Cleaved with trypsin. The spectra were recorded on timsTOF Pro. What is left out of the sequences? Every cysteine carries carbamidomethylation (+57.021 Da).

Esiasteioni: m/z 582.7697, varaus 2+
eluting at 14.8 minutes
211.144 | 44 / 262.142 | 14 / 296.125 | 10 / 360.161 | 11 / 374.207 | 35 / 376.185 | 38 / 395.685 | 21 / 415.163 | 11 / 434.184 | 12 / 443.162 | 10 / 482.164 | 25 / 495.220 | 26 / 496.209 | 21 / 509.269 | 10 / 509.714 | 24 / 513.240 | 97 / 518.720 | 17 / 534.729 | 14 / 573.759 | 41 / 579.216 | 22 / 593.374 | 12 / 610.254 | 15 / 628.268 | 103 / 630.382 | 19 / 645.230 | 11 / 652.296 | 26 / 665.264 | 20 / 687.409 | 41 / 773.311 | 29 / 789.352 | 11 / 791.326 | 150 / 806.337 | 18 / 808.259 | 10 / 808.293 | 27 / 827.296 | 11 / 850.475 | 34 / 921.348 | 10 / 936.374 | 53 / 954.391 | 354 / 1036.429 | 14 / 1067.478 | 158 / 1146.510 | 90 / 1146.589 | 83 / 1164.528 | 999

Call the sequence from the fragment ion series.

The precursor ion at m/z 582.7697 carries charge 2+, so its neutral mass is 1163.525 Da.

The y series goes from the C-terminus, and its starting value is water plus a proton (19.018):
y2 262.142: +243.124 = a gap that may be D + K, or R + S (this step gives no order)
y3 376.185: +114.043 = N
y4 513.240: +137.055 = H
y5 628.268: +115.028 = D
y6 791.326: +163.058 = Y
y7 954.391: +163.065 = Y
y8 1067.478: +113.087 = L/I
Subtract the last y ion from the whole peptide (MH+): 97.05 = P

b-ion ladder, read starting at the N-terminus, from a single proton (1.007):
b2 211.144: +210.137 = a gap that may be L/I + P (this step gives no order)
b3 374.207: +163.063 = Y
b5 652.296: +278.089 = a gap that may be D + Y, or F + M, or M + M(+15.99) (this step gives no order)
b6 789.352: +137.056 = H
From the last b ion to the whole peptide (MH+ - H2O): 357.17 = a stretch of undetermined residues

Combined: PLYYDHN[gap 243.124]. These steps give only the mass of each gap. Mass does not tell L from I, so L stands for either.

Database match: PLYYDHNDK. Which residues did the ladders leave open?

DK weighs 243.122, for the gap of 243.124.
The peptide's calculated mass is 1163.525 Da.

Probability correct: 0.99
Peak assignments: 211.144 b2, 262.142 y2, 374.207 b3, 376.185 y3, 482.164 internal DHND, 496.209 y4-NH3, 509.714 b8²⁺, 513.240 y4, 573.759 prec-H2O²⁺, 579.216 internal YYDH, 610.254 y5-H2O, 628.268 y5, 652.296 b5, 773.311 y6-H2O, 789.352 b6, 791.326 y6, 936.374 y7-H2O, 954.391 y7, 1067.478 y8, 1164.528 prec